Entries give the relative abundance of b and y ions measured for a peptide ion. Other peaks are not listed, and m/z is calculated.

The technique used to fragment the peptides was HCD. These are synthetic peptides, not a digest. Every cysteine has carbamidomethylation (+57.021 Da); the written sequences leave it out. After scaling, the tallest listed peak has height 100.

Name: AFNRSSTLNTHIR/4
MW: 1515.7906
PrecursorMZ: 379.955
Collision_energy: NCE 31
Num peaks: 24
175.119 35 y1
176.108 2 y4+++
213.135 22 y3++
219.113 7 b2
263.658 20 y4++
288.203 42 y2
320.680 10 y5++
377.222 7 y6++
395.555 2 y10+++
425.262 61 y3
427.746 3 y7++
433.569 22 y11+++
439.230 6 b8++
448.234 1 b12+++
482.592 15 y12+++
489.257 1 b4
526.310 59 y4
576.289 2 b5
640.353 100 y5
649.850 6 y11++
663.321 4 b6
753.437 13 y6
854.484 2 y7
877.453 2 b8

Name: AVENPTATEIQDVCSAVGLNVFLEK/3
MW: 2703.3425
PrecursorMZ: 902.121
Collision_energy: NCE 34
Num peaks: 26
147.113 25 y1
171.113 45 b2
276.155 15 y2
300.155 28 b3
389.239 31 y3
414.198 17 b4
511.251 6 b5
536.308 40 y4
612.299 8 b6
635.376 13 y5
683.336 23 b7
749.419 26 y6
784.384 14 b8
862.503 17 y7
913.426 30 b9
919.525 100 y8
1018.593 47 y9
1026.510 20 b10
1089.630 19 y10
1154.569 4 b11
1176.662 26 y11
1269.596 16 b12
1336.693 33 y12
1368.664 6 b13
1435.761 4 y13
1550.788 8 y14

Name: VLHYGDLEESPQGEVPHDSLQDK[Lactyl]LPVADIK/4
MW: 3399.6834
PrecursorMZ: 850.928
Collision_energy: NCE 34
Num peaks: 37
147.113 18 y1
213.160 3 b2
260.197 34 y2
321.695 5 y6++
343.169 2 b6++
350.219 37 b3
375.224 11 y3
446.261 22 y4
464.232 3 b8++
513.282 11 b4
528.753 4 b9++
545.329 4 y5
570.303 4 b5
642.382 100 y6
685.330 25 b6
753.394 9 y20+++
755.466 21 y7
798.414 22 b7
825.938 5 y14++
874.465 31 y15++
927.457 33 b8
955.582 10 y8
1017.031 14 y18++
1056.500 29 b9
1070.609 13 y9
1129.587 13 y20++
1143.532 34 b10
1173.103 3 y21++
1198.668 6 y10
1223.562 9 b22++
1311.752 3 y11
1323.620 3 b23++
1398.784 7 y12
1513.811 6 y13
1554.707 3 b14
1653.776 7 b15
1747.922 9 y15

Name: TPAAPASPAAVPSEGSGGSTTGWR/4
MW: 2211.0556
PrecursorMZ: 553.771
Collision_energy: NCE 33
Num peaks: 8
175.119 52 y1
199.108 26 b2
270.145 14 b3
341.182 9 b4
438.235 8 b5
547.747 9 y11++
639.789 100 y13++
689.323 33 y14++

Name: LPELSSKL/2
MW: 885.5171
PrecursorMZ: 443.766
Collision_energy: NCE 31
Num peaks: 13
132.102 18 y1
211.144 13 b2
260.197 16 y2
340.187 19 b3
347.229 6 y3
378.219 8 b7++
387.224 100 y7++
434.261 23 y4
453.271 4 b4
547.345 31 y5
676.388 36 y6
755.430 4 b7
773.440 37 y7

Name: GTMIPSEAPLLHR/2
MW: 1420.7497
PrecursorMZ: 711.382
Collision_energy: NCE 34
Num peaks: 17
159.076 1 b2
175.119 9 y1
290.117 13 b3
312.178 2 y2
403.201 2 b4
425.262 2 y3
461.759 1 y8++
510.285 9 y9++
538.346 1 y4
566.827 1 y10++
635.399 11 y5
706.436 11 y6
835.478 5 y7
922.510 11 y8
1019.563 100 y9
1132.647 3 y10
1263.688 1 y11

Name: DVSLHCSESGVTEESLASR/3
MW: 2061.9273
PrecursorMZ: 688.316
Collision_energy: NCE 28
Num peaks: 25
175.119 9 y1
215.103 12 b2
262.151 17 y2
333.188 33 y3
446.272 23 y4
446.722 16 y8++
533.304 51 y5
536.722 11 b10++
552.278 8 b5
586.256 6 b11++
636.780 20 b12++
662.347 74 y6
676.320 11 y13++
712.308 3 b6
791.389 55 y7
809.339 2 b15++
892.437 100 y8
924.923 10 y17++
928.383 16 b8
991.505 3 y9
1015.415 9 b9
1048.527 7 y10
1072.436 56 b10
1135.559 6 y11
1171.505 42 b11

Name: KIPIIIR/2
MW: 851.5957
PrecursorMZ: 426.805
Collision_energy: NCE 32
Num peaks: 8
175.119 8 y1
242.186 5 b2
288.203 2 y2
306.216 21 y5++
401.287 14 y3
514.371 9 y4
611.424 100 y5
724.508 6 y6

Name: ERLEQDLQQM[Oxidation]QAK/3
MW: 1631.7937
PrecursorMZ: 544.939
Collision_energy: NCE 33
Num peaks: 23
147.113 11 y1
218.150 6 y2
286.151 4 b2
311.155 1 y5++
328.672 1 b5++
346.208 4 y3
375.184 1 y6++
386.185 3 b6++
399.235 3 b3
431.726 1 y7++
442.727 2 b7++
493.244 12 y4
528.278 24 b4
621.302 18 y5
656.336 9 b5
674.332 2 y11++
749.361 18 y6
771.363 100 b6
862.445 3 y7
884.447 16 b7
977.472 2 y8
1012.506 4 b8
1140.564 1 b9

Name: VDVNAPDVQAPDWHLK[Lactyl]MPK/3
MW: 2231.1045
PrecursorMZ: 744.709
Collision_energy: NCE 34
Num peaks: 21
147.113 37 y1
215.103 62 b2
244.166 71 y2
314.171 17 b3
375.206 23 y3
428.214 12 b4
499.251 24 b5
506.276 13 y7++
575.322 20 y4
612.316 18 y9++
647.834 11 y10++
688.406 17 y5
818.911 8 y13++
825.465 13 y6
867.438 27 y14++
902.956 9 y15++
1011.544 26 y7
1126.571 8 y8
1223.624 100 y9
1294.661 46 y10
1422.720 13 y11